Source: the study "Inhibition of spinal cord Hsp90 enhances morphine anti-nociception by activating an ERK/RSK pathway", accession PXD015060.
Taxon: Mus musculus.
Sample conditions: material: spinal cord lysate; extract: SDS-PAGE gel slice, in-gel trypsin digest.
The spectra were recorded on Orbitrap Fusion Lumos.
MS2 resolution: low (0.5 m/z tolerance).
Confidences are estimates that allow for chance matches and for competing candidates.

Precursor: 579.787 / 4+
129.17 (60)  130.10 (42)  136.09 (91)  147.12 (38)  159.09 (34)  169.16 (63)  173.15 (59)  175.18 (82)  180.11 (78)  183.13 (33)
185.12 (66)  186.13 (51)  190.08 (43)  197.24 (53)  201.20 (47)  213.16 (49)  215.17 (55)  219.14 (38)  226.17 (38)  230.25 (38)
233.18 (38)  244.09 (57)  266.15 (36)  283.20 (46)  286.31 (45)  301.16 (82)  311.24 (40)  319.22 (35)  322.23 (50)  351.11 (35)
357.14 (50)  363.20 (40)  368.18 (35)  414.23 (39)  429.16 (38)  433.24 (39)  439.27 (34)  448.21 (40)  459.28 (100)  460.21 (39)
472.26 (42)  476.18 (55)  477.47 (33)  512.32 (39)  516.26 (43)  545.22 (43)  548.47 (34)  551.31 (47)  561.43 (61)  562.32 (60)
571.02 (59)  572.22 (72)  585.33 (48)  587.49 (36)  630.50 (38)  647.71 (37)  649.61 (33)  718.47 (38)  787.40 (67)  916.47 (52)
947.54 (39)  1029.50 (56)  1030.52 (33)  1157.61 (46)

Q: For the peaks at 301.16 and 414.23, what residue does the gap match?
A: Gap: 113.07 | Match: leucine or isoleucine (L/I) | Residue mass: 113.08

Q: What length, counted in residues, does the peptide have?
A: It has 19 residues.

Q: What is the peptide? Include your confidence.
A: {"DGQLM(+15.99)ANLYHQLESQLHFR": "secure"}

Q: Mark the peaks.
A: 136.09 [immonium Y], 173.15 [b2+], 175.18 [y1+], 301.16 [b3+], 322.23 [y2+], 414.23 [b4+], 459.28 [y3+], 460.21 [y3+ 13C], 572.22 [y4+], 787.40 [y6+], 916.47 [y7+], 1029.50 [y8+], 1030.52 [y8+ 13C], 1157.61 [y9+]